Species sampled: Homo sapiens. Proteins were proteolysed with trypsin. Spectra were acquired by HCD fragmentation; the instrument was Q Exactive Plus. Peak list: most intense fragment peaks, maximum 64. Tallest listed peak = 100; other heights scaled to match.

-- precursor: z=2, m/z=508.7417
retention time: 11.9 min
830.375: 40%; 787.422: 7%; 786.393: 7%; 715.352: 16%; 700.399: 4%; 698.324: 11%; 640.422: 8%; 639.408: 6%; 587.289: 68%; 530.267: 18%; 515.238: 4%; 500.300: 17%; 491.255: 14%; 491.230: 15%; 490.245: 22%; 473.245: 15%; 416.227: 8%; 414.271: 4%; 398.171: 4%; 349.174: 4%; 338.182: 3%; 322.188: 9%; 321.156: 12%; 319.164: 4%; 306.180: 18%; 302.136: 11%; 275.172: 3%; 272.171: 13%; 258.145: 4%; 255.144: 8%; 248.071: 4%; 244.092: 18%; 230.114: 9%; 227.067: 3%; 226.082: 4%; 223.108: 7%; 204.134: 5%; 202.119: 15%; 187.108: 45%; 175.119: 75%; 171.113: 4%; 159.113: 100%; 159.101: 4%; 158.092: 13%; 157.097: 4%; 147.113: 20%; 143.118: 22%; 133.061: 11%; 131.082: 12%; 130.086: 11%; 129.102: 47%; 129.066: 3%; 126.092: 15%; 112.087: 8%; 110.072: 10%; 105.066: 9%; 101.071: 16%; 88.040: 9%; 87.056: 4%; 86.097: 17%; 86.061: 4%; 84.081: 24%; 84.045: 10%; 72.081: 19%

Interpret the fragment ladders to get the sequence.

The 2+ precursor ion, m/z 508.7417, has neutral mass 1015.469 Da.

y ladder, starting at 19.018 for water plus a proton, read from the C-terminus:
y1 175.119: +156.101 = R
y2 272.171: +97.052 = P
y4 416.227: +144.056 = tentatively G + S, order unknown
y5 473.245: +57.018 = G
y6 530.267: +57.022 = G
y7 587.289: +57.022 = G
y8 715.352: +128.063 = Q
y9 830.375: +115.023 = D
Going from the last y ion to the whole peptide (MH+): 186.10 = tentatively S + V, order unknown

b series (read from the N-terminus; start 1.007, a proton):
b2 187.108: +186.101 = tentatively S + V, order unknown
b3 302.136: +115.028 = D

Result: [186.101 Da]DQGGG[144.056 Da]PR, incomplete where a mass is shown.

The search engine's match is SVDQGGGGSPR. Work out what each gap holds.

186.101 = SV (calculated 186.100)
144.056 = GS (calculated 144.053)
Total: 1015.468 Da calculated, 1015.469 Da from the precursor.

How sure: 99%
What each peak is: 159.113 (a2); 175.119 (y1); 587.289 (y7); 187.108 (b2); 830.375 (y9); 72.081 (imm. V); 244.092 (DQ internal); 530.267 (y6); 101.071 (imm. Q); 715.352 (y8); 473.245 (y5); 272.171 (y2); 158.092 (y1-NH3); 698.324 (y8-NH3); 302.136 (b3); 84.045 (imm. Q-NH3); 88.040 (imm. D); 112.087 (imm. R-NH3); 255.144 (y2-NH3); 416.227 (y4); 349.174 (y8-H2O 2+)